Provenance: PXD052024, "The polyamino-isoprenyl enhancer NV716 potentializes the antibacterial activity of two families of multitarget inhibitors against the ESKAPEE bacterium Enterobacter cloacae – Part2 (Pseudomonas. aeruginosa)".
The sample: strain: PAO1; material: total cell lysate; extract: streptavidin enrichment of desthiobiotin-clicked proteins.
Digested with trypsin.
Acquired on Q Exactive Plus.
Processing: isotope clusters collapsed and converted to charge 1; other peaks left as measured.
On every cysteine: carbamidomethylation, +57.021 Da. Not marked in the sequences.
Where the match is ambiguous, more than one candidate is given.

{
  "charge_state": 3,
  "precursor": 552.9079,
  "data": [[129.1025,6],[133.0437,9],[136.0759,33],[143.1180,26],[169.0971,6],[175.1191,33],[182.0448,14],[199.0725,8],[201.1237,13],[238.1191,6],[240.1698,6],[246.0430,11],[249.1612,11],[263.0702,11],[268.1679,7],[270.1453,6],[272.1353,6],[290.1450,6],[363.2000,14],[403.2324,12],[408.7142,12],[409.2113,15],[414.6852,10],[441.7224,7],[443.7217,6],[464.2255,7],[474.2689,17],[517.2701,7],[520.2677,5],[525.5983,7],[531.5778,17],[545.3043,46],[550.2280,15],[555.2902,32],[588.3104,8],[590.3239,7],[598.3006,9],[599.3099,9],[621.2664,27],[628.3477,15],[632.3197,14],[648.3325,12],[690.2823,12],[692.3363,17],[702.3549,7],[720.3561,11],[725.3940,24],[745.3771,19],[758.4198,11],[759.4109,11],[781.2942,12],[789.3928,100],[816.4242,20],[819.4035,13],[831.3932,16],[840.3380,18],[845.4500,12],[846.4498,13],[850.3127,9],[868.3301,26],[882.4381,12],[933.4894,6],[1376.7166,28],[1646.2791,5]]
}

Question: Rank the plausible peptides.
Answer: {"YRDDACSPM(+15.99)AALDR": "99%"}

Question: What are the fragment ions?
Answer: [(175.1191, "y1 +R"), (290.1450, "y2 +D"), (403.2324, "y3 +L"), (474.2689, "y4 +A"), (545.3043, "y5 +A"), (692.3363, "y6 +M(+15.99)"), (789.3928, "y7 +P"), (550.2280, "b4"), (621.2664, "b5 +A"), (781.2942, "b6 +C"), (868.3301, "b7 +S"), (272.1353, "y2-18"), (725.3940, "y7-64"), (850.3127, "b7-18"), (531.5778, "precursor-64^3+"), (133.0437, "immonium C(cam)"), (136.0759, "immonium Y")]

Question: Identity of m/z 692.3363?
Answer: The ion y6 gives the peak at m/z 692.3363; it corresponds to the last 6 residues (MAALDR), charge 1+.

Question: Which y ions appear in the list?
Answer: y1, y2, y3, y4, y5, y6 and y7.